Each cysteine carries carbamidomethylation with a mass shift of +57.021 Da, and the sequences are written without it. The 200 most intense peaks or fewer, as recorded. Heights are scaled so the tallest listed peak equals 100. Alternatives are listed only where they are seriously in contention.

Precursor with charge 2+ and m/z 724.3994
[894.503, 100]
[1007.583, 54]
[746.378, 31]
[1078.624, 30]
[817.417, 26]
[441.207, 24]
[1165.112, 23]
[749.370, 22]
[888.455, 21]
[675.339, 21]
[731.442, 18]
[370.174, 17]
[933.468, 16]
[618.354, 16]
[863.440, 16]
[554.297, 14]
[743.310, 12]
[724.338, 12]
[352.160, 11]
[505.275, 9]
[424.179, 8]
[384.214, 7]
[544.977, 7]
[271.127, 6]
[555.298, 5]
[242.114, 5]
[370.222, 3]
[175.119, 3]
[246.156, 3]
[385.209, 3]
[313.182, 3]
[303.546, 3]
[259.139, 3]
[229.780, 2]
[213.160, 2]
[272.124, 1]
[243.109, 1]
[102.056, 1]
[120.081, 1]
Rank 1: (fo)-VNQAIYLLTTGAR
Posterior probability: 85%
Modifications: formylation on the N-terminus
Chemical formula: C64H106N18O20
Calculated monoisotopic mass: 1446.7831 Da
Mass error: +0.8 ppm
Cleavages seen: 9 of 12
From protein: Small ribosomal subunit protein uS7 domain-containing protein (CHLRE_06g290950v5, A0A2K3DQA6)
Position in protein: 136-148
Protein's organism: Chlamydomonas reinhardtii
Stretches of unproven order: V1-N2, T9-G11
Explained peaks: y1 = 175.12, b2 = 242.11, internal NQ = 243.11, y2 = 246.16, b3-18 = 352.16, b3 = 370.17, b4-17 = 424.18, b4 = 441.21, y5 = 505.28, b5 = 554.30, b5+i = 555.30, y6 = 618.35, y7 = 731.44, y8 = 894.50, y9 = 1007.58, y10 = 1078.62

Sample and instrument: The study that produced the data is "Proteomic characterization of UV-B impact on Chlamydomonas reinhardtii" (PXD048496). Species of origin: Chlamydomonas reinhardtii. Recorded for this sample: material: cells, membrane-enriched pellet; treatment: UV-B; time: 16 h; medium: High Salt Medium. The protease here was trypsin. Note that the instrument was Q Exactive HF.